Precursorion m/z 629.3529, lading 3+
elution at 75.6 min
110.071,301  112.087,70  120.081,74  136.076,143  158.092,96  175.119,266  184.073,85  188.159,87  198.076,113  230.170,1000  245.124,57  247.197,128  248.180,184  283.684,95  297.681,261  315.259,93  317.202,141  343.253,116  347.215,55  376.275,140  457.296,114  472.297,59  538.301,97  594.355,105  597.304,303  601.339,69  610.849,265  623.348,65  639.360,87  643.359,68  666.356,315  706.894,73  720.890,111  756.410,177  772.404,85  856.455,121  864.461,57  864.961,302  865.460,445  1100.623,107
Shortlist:
1) (tmt)-IEEFK(tmt)DGYALSR [0.99]
PTMs: a TMT 6/10/11-plex tag on the N-terminus and a TMT 6/10/11-plex tag on K5 | Molecular formula: C80[13C]8H138N18[15N]2O25 | Calculated monoisotopic mass: 1885.0351 Da | Error: +0.9 ppm | Backbone bonds with an ion: 8 of 11 | Species: Plasmodium falciparum | Precursor neutral mass: 1885.037 Da | Stretches of unproven order: F4-D6, L10-S11
Matched peaks: [(112.087, "imm(R-NH3)"), (120.081, "imm(F)"), (136.076, "imm(Y)"), (158.092, "y1-NH3"), (175.119, "y1"), (230.170, "tag ion"), (245.124, "y2-NH3"), (315.259, "a1"), (343.253, "b1"), (472.297, "b2"), (601.339, "b3"), (610.849, "b6++"), (623.348, "p-H2O+++"), (639.360, "b7++"), (643.359, "y9++"), (666.356, "y6"), (720.890, "b8++"), (756.410, "b9++"), (772.404, "y11++")]

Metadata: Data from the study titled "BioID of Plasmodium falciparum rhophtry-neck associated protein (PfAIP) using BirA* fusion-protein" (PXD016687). Biological source: Plasmodium falciparum. The study characterises the rhoptry protein ARO and its interacting protein AIP in Plasmodium falciparum and their role in red blood cell invasion. Proximity biotinylation (DiQ-BioID) was used: parasites expressing PfAIP-2xFKBP-GFP and a mCherry-FRB-BirA* ligase were split into rapalog-treated and untreated cultures, biotinylated proteins were enriched and compared by TMT labelling. Schizont-stage infected erythrocytes purified, lysed; streptavidin pull-down of biotinylated proteins, on-bead trypsin digestion, TMT6plex labelling and pooling; nanoLC C18 (HSS T3), Q Exactive Plus, positive DDA. The sample: material: schizont-infected erythrocytes; genotype: PfAIP-2xFKBP-GFP with mCherry-FRB-BirA* ligase; extract: streptavidin enrichment of biotinylated proteins; method: TMT labelling, nanoLC-MS/MS Q Exactive Plus, positive DDA; mixed samples: rapalog-treated and untreated. The digestion used trypsin.